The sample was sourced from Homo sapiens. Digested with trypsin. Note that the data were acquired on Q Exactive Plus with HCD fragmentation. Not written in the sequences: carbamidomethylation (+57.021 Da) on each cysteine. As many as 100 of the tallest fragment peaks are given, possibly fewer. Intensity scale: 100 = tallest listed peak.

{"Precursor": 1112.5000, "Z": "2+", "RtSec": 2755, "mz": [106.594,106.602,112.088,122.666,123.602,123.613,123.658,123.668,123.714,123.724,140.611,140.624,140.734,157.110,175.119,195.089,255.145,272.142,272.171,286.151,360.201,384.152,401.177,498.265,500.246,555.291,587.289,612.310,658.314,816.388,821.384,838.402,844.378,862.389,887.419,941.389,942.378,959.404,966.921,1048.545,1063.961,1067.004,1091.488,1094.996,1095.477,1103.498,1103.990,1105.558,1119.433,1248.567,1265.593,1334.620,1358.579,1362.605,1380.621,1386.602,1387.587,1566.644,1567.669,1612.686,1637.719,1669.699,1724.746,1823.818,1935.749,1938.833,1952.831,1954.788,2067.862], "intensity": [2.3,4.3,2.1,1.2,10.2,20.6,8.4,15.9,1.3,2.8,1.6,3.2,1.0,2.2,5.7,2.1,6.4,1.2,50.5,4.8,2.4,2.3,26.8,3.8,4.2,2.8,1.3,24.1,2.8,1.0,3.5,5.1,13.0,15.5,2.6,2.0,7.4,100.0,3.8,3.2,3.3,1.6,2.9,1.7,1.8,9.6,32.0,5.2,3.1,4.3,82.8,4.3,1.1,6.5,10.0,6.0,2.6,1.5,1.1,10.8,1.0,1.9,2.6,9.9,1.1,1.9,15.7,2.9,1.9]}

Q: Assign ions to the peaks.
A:
175.119 y1 +R
272.171 y2 +P
498.265 y4 +PE
555.291 y5 +G
612.310 y6 +G
838.402 y8 +PE
1048.545 y10 +PL
1105.558 y11 +G
1265.593 y12 +C
1380.621 y13 +D
1637.719 y16 +AGE
1724.746 y17 +S
1938.833 y19 +DV
286.151 b2 +RE
401.177 b3 +D
500.246 b4 +V
658.314 b6 +SA
844.378 b8 +GE
959.404 b9 +D
1119.433 b10 +C
1386.602 b13 +GPL
1612.686 b15 +PE
1669.699 b16 +G
1952.831 b19 +GPE
157.110 y1-H2O
255.145 y2-NH3
821.384 y8-NH3
1248.567 y12-NH3
1362.605 y13-H2O
384.152 b3-NH3
941.389 b9-H2O
942.378 b9-NH3
816.388 a8
1103.498 precursor-H2O++
1103.990 precursor-NH3++
112.088 immonium R-NH3

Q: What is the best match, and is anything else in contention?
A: REDVSAGEDCGPLPEGGPEPR
Probability correct: 0.99

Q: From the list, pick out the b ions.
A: b2, b3, b4, b6, b8, b9, b10, b13, b15, b16 and b19.

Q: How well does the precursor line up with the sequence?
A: Computed m/z 1112.5004, giving -0.3 ppm error.

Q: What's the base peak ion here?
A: Ion b9 is the peak at m/z 959.404: the first 9 residues (REDVSAGED), charge 1+.